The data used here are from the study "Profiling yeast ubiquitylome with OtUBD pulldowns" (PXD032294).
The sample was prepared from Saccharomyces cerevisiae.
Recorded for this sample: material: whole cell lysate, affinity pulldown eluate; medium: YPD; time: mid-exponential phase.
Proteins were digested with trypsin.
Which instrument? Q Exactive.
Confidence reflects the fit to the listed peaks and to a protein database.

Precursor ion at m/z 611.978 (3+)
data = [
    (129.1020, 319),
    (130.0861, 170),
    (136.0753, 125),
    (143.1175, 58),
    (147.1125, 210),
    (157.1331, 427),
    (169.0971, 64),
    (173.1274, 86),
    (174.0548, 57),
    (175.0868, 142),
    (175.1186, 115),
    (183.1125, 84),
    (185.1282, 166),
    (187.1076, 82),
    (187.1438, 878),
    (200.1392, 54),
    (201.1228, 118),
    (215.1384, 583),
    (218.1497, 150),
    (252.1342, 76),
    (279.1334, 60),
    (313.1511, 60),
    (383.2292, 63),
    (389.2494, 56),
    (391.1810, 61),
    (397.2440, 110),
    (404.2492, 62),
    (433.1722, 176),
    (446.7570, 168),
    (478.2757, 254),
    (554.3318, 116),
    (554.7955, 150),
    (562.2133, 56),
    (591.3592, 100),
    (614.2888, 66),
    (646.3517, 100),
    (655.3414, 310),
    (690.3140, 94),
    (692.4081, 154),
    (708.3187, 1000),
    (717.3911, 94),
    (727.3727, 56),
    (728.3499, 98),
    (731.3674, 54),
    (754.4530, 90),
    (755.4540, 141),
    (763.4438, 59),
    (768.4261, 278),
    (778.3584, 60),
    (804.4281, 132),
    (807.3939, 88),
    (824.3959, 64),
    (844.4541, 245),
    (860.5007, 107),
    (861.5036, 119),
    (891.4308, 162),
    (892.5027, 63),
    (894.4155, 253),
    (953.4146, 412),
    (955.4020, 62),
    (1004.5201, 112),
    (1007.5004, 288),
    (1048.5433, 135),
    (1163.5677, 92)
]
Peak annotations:
147.1125 y(1)
404.2492 y(4)
646.3517 y(6)
717.3911 y(7)
804.4281 y(8)
953.4146 y(9)
655.3414 b(6)
768.4261 b(7)
129.1020 y(1)-H2O
130.0861 y(1)-NH3
187.1076 a(2)
Shortlist:
  DVKPTNILC[Methylthio]SANQGTVK (confidence 99%)
PTMs: methylthio (MMTS) blocking on C9 | Calculated mass: 1832.9125 Da | Share of listed intensity explained: 21% | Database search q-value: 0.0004 | Source protein: MAP kinase kinase PBS2 (PBS2, P08018) | Protein positions: 485-501 | Protein's organism: Saccharomyces cerevisiae | Measured neutral mass: 1832.912 Da | Order not fixed by the main ion series: D1-N6, N12-Q13, G14-V16